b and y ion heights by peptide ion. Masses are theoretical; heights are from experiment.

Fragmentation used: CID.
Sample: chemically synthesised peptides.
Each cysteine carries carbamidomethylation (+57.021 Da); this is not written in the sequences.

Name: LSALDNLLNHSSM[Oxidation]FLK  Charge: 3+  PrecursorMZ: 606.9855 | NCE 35
201.123 4 b2
260.197 1 y2
272.160 2 b3
364.686 1 y6^2
385.245 2 b4
407.265 1 y3
433.215 1 y7^2
490.237 2 y8^2
500.271 2 b5
546.779 3 y9^2
554.301 1 y4
614.314 1 b6
633.328 1 b12^2
641.333 1 y5
660.342 10 y11^2
706.846 1 b13^2
717.856 29 y12^2
727.398 1 b7
728.365 1 y6
774.398 27 y13^2
780.380 1 b14^2
809.917 100 y14^2
836.922 1 b15^2
840.483 1 b8
853.433 41 y15^2
865.424 1 y7
954.525 1 b9
979.467 1 y8
1091.584 1 b10
1092.551 1 y9
1205.635 1 y10
1265.648 1 b12
1319.678 1 y11

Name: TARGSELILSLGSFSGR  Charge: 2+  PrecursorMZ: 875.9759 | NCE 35
319.172 4 y3
329.193 13 b3
386.215 2 b4
462.251 1 y9^2
466.241 9 y4
471.274 2 b9^2
473.247 6 b5
553.273 14 y5
571.332 3 b11^2
575.335 6 y11^2
602.289 49 b6
610.294 34 y6
643.359 3 b13^2
683.372 2 y13^2
711.883 3 y14^2
715.373 17 b7
723.378 27 y7
760.409 6 b15^2
788.920 7 b16^2
789.934 31 y15^2
810.410 71 y8
825.452 23 y16^2
828.457 43 b8
923.495 81 y9
941.541 44 b9
1028.573 23 b10
1036.579 52 y10
1141.658 28 b11
1149.663 100 y11
1198.679 16 b12
1278.705 14 y12
1285.711 11 b13
1365.737 15 y13
1422.759 72 y14
1432.779 9 b14
1519.812 6 b15
1576.833 18 b16
1578.860 1 y15
1649.897 1 y16

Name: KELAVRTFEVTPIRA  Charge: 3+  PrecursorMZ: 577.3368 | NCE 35
180.124 1 y3^2
186.118 1 b3^2
228.650 2 y4^2
246.156 1 y2
258.145 2 b2
271.171 1 b5^2
279.174 1 y5^2
328.708 1 y6^2
349.221 1 b6^2
359.240 1 y3
371.229 1 b3
393.229 1 y7^2
399.745 1 b7^2
442.266 1 b4
456.293 11 y4
466.764 1 y8^2
473.279 1 b8^2
517.287 1 y9^2
541.334 2 b5
557.341 8 y5
587.335 3 b10^2
595.338 2 y10^2
637.859 5 b11^2
644.872 6 y11^2
656.409 7 y6
680.391 15 y12^2
686.385 1 b12^2
697.436 1 b6
736.933 100 y13^2
742.927 1 b13^2
785.452 3 y7
798.483 1 b7
801.454 77 y14^2
820.978 1 b14^2
932.520 1 y8
945.552 1 b8
1033.568 1 y9
1074.594 1 b9
1173.663 1 b10
1189.669 1 y10
1274.710 1 b11
1359.774 1 y12

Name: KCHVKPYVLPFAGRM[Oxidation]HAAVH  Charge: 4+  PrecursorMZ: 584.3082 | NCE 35
175.758 1 b4^3
178.764 1 y5^3
199.113 2 y4^2
218.457 1 b5^3
255.145 5 y2
263.134 2 b4^2
289.133 5 b2
305.162 1 b7^3
322.496 1 y9^3
326.182 4 y3
327.181 15 b5^2
338.185 1 b8^3
341.160 1 y6^2
371.519 1 y10^3
375.708 4 b6^2
375.879 4 b9^3
397.219 8 y4
408.230 1 b10^3
419.211 1 y7^2
426.192 7 b3
447.722 4 y8^2
457.239 7 b7^2
457.253 7 b11^3
474.587 3 y13^3
483.240 8 y9^2
499.939 4 b13^3
506.773 11 b8^2
525.260 32 b4
534.278 3 y5
556.775 22 y10^2
561.293 35 y15^3
563.315 49 b9^2
603.991 10 y16^3
605.301 71 y11^2
611.842 3 b10^2
637.014 5 y17^3
653.355 41 b5
661.843 30 y12^2
670.350 29 b17^3
681.314 4 y6
682.700 33 y18^3
685.376 10 b11^2
711.377 33 y13^2
720.895 8 b12^2
736.044 100 y19^3
749.405 4 b13^2
750.408 3 b6
792.909 16 y14^2
827.456 6 b14^2
837.415 3 y7
841.435 64 y15^2
894.436 2 y8
905.483 6 y16^2
913.471 2 b7
965.473 1 y9
969.503 2 b16^2
1005.022 1 b17^2
1012.540 6 b8
1023.546 1 y18^2
1040.540 2 b18^2
1103.562 1 y19^2
1112.542 1 y10
1125.624 7 b9
1209.595 2 y11
1222.677 1 b10
1322.679 1 y12
1440.782 1 b12

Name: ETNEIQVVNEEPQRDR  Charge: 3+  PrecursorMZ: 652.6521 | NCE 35
223.627 1 y3^2
231.098 1 b2
287.656 1 y4^2
290.146 1 y2
336.183 2 y5^2
345.140 1 b3
400.704 3 y6^2
446.247 1 y3
465.225 2 y7^2
474.183 1 b4
522.247 33 y8^2
571.781 35 y9^2
574.306 1 y4
587.267 2 b5
621.315 42 y10^2
671.358 1 y5
685.345 100 y11^2
715.326 1 b6
741.887 64 y12^2
800.401 1 y6
806.408 16 y13^2
814.394 1 b7
833.905 1 b14^2
863.429 24 y14^2
891.419 1 b15^2
913.463 1 b8
913.953 1 y15^2
1027.505 1 b9
1156.548 1 b10
1285.591 1 b11
1510.702 1 b13

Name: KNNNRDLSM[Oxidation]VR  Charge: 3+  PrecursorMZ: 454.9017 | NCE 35
175.119 3 y1
211.115 1 y3^2
236.119 1 b4^2
243.145 1 b2
254.631 1 y4^2
274.187 1 y2
311.173 1 y5^2
314.170 1 b5^2
357.188 1 b3
368.687 1 y6^2
371.683 9 b6^2
428.225 100 b7^2
446.737 8 y7^2
471.741 1 b8^2
503.759 2 y8^2
508.255 4 y4
545.259 1 b9^2
560.780 7 y9^2
617.802 93 y10^2
621.339 6 y5
627.332 1 b5
736.366 1 y6
742.359 1 b6
855.443 1 b7
942.475 1 b8

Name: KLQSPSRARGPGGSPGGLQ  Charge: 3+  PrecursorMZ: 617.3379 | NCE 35
229.142 1 b4^2
242.186 1 b2
260.160 1 y2
317.182 1 y3
321.184 1 b6^2
370.245 1 b3
374.203 1 y4
399.235 1 b7^2
457.277 1 b4
471.256 3 y5
512.804 1 b9^2
527.275 1 y12^2
541.315 1 b10^2
554.330 1 b5
589.841 2 b11^2
618.352 1 b12^2
641.362 1 b6
646.863 1 b13^2
672.331 1 y8
690.379 5 b14^2
697.368 2 y15^2
738.905 1 b15^2
740.884 8 y16^2
767.416 6 b16^2
769.384 1 y9
795.927 31 b17^2
804.914 11 y17^2
826.405 1 y10
852.469 100 b18^2
861.456 32 y18^2
868.500 1 b8
982.506 1 y11
1024.601 1 b9
1053.544 1 y12
1081.623 1 b10
1209.645 1 y13
1235.697 1 b12
1480.761 1 y16

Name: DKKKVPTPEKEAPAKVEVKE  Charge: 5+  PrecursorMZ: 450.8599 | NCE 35
124.746 1 b3^3
148.060 8 y1
186.616 1 b3^2
188.116 1 y3^2
200.467 3 b5^3
244.129 6 b2
250.663 7 b4^2
266.501 1 b7^3
276.155 8 y2
298.852 2 b8^3
300.511 94 y8^3
302.171 17 y5^2
324.190 4 y9^3
341.866 5 b9^3
348.724 3 b6^2
366.219 6 y6^2
367.205 5 y10^3
372.224 6 b3
375.224 21 y3
399.248 21 b7^2
401.737 9 y7^2
409.903 19 y11^3
450.263 1 y8^2
483.608 6 b13^3
485.268 100 y13^3
485.782 100 y9^2
500.319 19 b4
504.266 32 y4
507.287 23 b14^3
512.295 25 b9^2
518.951 26 y14^3
549.986 66 b15^3
550.303 66 y10^2
576.343 20 b10^2
583.009 9 b16^3
584.324 10 y16^3
599.388 14 b5
603.335 16 y5
614.351 11 y11^2
627.023 6 y17^3
640.864 3 b11^2
659.046 13 b18^3
669.721 1 y18^3
676.383 8 b12^2
678.872 2 y12^2
696.440 2 b6
701.744 1 b19^3
712.419 2 y19^3
724.909 1 b13^2
727.398 31 y13^2
731.430 5 y6
760.428 9 b14^2
777.922 3 y14^2
797.488 2 b7
802.467 3 y7
824.475 1 b15^2
826.449 1 y15^2
875.983 1 y16^2
894.541 1 b8
899.520 2 y8
938.531 1 b17^2
940.030 1 y17^2
970.557 1 y9
1023.583 1 b9
1099.599 1 y10
1280.721 1 b11

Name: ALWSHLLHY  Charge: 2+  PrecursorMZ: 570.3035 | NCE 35
182.081 3 y1
185.128 5 b2
273.158 1 y4^2
298.153 1 b5^2
319.140 20 y2
341.687 8 y5^2
371.208 5 b3
385.203 1 y6^2
432.224 8 y3
458.240 6 b4
478.243 100 y7^2
479.767 90 b8^2
534.785 9 y8^2
545.308 10 y4
595.299 4 b5
682.367 16 y5
708.383 10 b6
769.399 31 y6
821.467 27 b7
955.478 26 y7
958.526 8 b8
1068.562 1 y8

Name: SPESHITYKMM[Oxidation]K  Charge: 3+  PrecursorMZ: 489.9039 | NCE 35
147.113 1 y1
185.092 9 b2
213.098 1 y3^2
269.616 1 b5^2
277.145 1 y4^2
294.148 1 y2
314.135 5 b3
326.158 4 b6^2
358.677 4 y5^2
376.682 5 b7^2
401.167 3 b4
409.201 11 y6^2
425.189 7 y3
458.214 6 b8^2
465.743 14 y7^2
522.261 2 b9^2
534.272 13 y8^2
538.226 11 b5
553.284 5 y4
577.788 48 y9^2
587.782 3 b10^2
642.310 100 y10^2
651.310 5 b6
661.299 11 b11^2
690.836 26 y11^2
716.347 9 y5
752.357 5 b7
817.395 12 y6
915.421 1 b8
930.479 2 y7
1043.516 1 b9
1174.556 1 b10

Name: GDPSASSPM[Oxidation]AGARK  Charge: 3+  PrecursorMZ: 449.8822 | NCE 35
147.113 1 y1
173.056 10 b2
216.140 1 y4^2
270.108 2 b3
303.214 1 y2
357.140 2 b4
373.703 1 y7^2
374.251 1 y3
417.219 3 y8^2
428.178 6 b5
431.272 1 y4
460.735 21 y9^2
496.253 11 y10^2
502.310 1 y5
515.210 1 b6
539.769 18 y11^2
588.296 100 y12^2
601.267 1 b13^2
602.242 1 b7

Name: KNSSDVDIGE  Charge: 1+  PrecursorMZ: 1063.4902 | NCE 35
318.166 1 y3
330.177 2 b3
417.209 2 b4
433.193 1 y4
532.236 19 b5
532.261 19 y5
631.305 27 b6
647.288 1 y6
734.320 1 y7
746.332 85 b7
821.352 4 y8
859.416 100 b8
916.437 27 b9
935.395 8 y9